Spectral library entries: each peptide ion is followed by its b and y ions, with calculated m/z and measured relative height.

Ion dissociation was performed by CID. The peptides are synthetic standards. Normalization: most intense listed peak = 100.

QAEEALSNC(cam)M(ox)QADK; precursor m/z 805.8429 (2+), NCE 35
• 262.1397 → 4 (y2)
• 329.1456 → 4 (b3)
• 333.1768 → 5 (y3)
• 441.6758 → 11 (y7^2)
• 458.1881 → 4 (b4)
• 461.2354 → 7 (y4)
• 485.1919 → 1 (y8^2)
• 529.2253 → 7 (b5)
• 577.2524 → 2 (y10^2)
• 608.2708 → 14 (y5)
• 641.7737 → 2 (y11^2)
• 642.3093 → 19 (b6)
• 706.2950 → 6 (y12^2)
• 729.3414 → 8 (b7)
• 741.8136 → 5 (y13^2)
• 768.3015 → 18 (y6)
• 843.3843 → 3 (b8)
• 882.3444 → 36 (y7)
• 969.3765 → 100 (y8)
• 1003.4149 → 4 (b9)
• 1082.4604 → 32 (y9)
• 1150.4503 → 3 (b10)
• 1153.4977 → 15 (y10)
• 1278.5089 → 5 (b11)
• 1282.5402 → 8 (y11)
• 1349.5460 → 6 (b12)
• 1411.5828 → 5 (y12)
• 1464.5730 → 7 (b13)

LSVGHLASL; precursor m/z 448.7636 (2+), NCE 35
• 132.1019 → 8 (y1)
• 201.1234 → 39 (b2)
• 219.1339 → 51 (y2)
• 290.1711 → 5 (y3)
• 300.1918 → 1 (b3)
• 339.7003 → 4 (b7^2)
• 348.7056 → 23 (y7^2)
• 357.2133 → 1 (b4)
• 383.2163 → 22 (b8^2)
• 392.2216 → 12 (y8^2)
• 403.2551 → 6 (y4)
• 494.2722 → 10 (b5)
• 540.3140 → 3 (y5)
• 597.3355 → 39 (y6)
• 607.3562 → 13 (b6)
• 678.3933 → 89 (b7)
• 696.4039 → 100 (y7)
• 765.4254 → 55 (b8)
• 783.4359 → 36 (y8)

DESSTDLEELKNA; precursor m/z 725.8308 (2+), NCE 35
• 204.0979 → 2 (y2)
• 245.0768 → 9 (b2)
• 332.1089 → 44 (b3)
• 419.1409 → 2 (b4)
• 445.2769 → 16 (y4)
• 466.2402 → 2 (y8^2)
• 520.1885 → 4 (b5)
• 574.3195 → 29 (y5)
• 603.7961 → 14 (y11^2)
• 624.2855 → 21 (b11^2)
• 635.2155 → 10 (b6)
• 668.3174 → 6 (y12^2)
• 681.3070 → 57 (b12^2)
• 703.3621 → 45 (y6)
• 748.2996 → 12 (b7)
• 816.4462 → 14 (y7)
• 877.3422 → 21 (b8)
• 931.4731 → 13 (y8)
• 1006.3848 → 20 (b9)
• 1032.5208 → 13 (y9)
• 1119.4688 → 100 (b10)
• 1206.5848 → 17 (y11)
• 1247.5637 → 66 (b11)

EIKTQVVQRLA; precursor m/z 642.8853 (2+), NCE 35
• 359.2401 → 25 (y3)
• 371.2289 → 6 (b3)
• 472.2766 → 16 (b4)
• 487.2987 → 34 (y4)
• 521.8220 → 97 (y9^2)
• 541.8195 → 34 (b9^2)
• 578.3641 → 56 (y10^2)
• 586.3671 → 53 (y5)
• 598.3615 → 100 (b10^2)
• 600.3351 → 9 (b5)
• 685.4355 → 41 (y6)
• 699.4036 → 9 (b6)
• 798.4720 → 6 (b7)
• 813.4941 → 44 (y7)
• 914.5418 → 91 (y8)
• 926.5306 → 6 (b8)
• 1042.6367 → 9 (y9)